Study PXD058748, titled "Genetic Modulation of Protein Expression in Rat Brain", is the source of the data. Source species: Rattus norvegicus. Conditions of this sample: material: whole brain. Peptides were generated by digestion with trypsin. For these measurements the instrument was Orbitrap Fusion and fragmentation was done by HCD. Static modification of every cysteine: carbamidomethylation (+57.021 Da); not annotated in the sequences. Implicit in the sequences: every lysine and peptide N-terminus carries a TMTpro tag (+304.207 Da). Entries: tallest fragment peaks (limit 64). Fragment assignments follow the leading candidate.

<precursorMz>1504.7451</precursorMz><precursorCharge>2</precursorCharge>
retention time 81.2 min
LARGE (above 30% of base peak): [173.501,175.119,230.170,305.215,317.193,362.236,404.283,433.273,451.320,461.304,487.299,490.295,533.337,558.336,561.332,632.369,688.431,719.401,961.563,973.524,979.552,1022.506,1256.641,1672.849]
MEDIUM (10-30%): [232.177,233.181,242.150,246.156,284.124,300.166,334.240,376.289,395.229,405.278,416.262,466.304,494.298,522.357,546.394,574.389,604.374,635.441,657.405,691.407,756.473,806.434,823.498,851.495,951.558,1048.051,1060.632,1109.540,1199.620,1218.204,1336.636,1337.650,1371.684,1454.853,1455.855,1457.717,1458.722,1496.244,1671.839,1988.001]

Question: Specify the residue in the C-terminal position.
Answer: R, that is, arginine.

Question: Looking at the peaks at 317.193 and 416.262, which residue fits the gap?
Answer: Peak-to-peak difference 99.069; matches valine (V), residue mass 99.068.

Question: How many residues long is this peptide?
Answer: Number of residues: 29.

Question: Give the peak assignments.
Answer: 175.12 is y1 +R, 246.16 is y2 +A, 317.19 is y3 +A, 416.26 is y4 +V, 487.30 is y5 +A, 558.34 is y6 +A, 657.41 is y7 +V, 756.47 is y8 +V, 973.52 is y10 +GC, 1199.62 is y12 +PE, 1256.64 is y13 +G, 1457.72 is y15 +SN, 1671.84 is y17 +TL, 362.24 is b1 +G, 433.27 is b2 +A, 490.30 is b3 +G, 561.33 is b4 +A, 632.37 is b5 +A, 719.40 is b6 +S, 806.43 is b7 +S, 1022.51 is b9 +TD, 1109.54 is b10 +S, 1337.65 is b12 +LD, 300.17 is y3-NH3, 334.24 is a1, 405.28 is a2, 533.34 is a4, 604.37 is a5, 691.41 is a6, 1496.24 is p-NH3++, 242.15 is int. VAA, 284.12 is int. GPE, 305.22 is cleaved tag

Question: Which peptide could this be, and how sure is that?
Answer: GAGAASSTDSLDTLSNGPEGCVVAAVAAR [high]

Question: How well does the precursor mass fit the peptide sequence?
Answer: The theoretical m/z is 1504.7493, which gives an error of -2.8 ppm.

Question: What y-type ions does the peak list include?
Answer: y1, y2, y3, y4, y5, y6, y7, y8, y10, y12, y13, y15 and y17.